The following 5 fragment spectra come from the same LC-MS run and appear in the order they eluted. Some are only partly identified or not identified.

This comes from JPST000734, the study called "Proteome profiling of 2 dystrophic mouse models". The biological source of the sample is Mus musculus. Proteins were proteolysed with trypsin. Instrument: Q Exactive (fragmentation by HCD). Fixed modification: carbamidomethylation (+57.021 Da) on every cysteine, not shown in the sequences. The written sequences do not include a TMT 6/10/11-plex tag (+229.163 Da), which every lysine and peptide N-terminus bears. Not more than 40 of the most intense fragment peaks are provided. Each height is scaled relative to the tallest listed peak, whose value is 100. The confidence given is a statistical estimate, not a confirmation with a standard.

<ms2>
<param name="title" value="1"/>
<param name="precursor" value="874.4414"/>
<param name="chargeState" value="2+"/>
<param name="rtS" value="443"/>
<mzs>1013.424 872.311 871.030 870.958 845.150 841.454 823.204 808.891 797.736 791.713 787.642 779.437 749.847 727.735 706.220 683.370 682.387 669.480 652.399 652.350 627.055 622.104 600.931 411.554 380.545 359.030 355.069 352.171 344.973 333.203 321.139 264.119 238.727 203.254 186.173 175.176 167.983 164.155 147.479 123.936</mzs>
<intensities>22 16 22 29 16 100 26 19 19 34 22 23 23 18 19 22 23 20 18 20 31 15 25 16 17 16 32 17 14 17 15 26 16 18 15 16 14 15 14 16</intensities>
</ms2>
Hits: no reliable match
Neutral mass: 1746.868 Da

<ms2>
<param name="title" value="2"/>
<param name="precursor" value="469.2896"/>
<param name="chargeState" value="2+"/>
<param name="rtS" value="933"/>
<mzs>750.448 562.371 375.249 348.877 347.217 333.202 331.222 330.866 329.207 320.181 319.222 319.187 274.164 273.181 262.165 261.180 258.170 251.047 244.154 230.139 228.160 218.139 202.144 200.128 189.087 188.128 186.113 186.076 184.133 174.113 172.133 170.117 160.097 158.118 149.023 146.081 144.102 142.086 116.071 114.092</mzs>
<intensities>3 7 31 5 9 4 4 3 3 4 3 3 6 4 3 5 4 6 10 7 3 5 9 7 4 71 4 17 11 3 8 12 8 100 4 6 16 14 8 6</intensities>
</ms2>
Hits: not identified
Neutral mass: 936.565 Da

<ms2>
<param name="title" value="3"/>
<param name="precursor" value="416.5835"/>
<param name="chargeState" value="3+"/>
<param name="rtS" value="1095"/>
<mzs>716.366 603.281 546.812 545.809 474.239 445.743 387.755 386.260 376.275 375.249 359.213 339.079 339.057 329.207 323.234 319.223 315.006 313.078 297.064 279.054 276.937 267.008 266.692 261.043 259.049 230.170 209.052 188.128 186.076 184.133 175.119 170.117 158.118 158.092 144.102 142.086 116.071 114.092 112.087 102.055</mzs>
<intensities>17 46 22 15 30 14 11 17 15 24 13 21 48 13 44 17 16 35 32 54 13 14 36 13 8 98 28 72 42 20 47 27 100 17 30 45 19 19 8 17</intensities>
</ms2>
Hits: no reliable match
Neutral mass: 1246.729 Da

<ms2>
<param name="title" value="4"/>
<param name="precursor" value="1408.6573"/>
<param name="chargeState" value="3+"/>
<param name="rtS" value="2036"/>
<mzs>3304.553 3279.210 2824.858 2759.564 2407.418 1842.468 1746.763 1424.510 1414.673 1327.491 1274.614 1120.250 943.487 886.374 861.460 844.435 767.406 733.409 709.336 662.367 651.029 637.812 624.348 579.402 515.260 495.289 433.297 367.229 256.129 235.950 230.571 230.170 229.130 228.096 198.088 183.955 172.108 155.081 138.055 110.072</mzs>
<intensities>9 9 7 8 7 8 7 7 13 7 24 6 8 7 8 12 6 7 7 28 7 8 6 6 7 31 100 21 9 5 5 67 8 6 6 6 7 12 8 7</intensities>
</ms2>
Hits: no confident match
Neutral mass: 4222.950 Da

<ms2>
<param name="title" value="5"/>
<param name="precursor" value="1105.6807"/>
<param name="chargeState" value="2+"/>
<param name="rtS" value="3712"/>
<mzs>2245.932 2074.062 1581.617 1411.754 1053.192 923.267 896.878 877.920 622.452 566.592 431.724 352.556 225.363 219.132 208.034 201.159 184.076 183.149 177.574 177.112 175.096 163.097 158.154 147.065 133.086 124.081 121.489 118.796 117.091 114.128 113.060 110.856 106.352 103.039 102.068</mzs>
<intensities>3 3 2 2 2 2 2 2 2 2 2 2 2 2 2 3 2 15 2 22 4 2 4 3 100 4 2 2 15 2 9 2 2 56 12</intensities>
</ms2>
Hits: no peptide assigned
Neutral mass: 2209.347 Da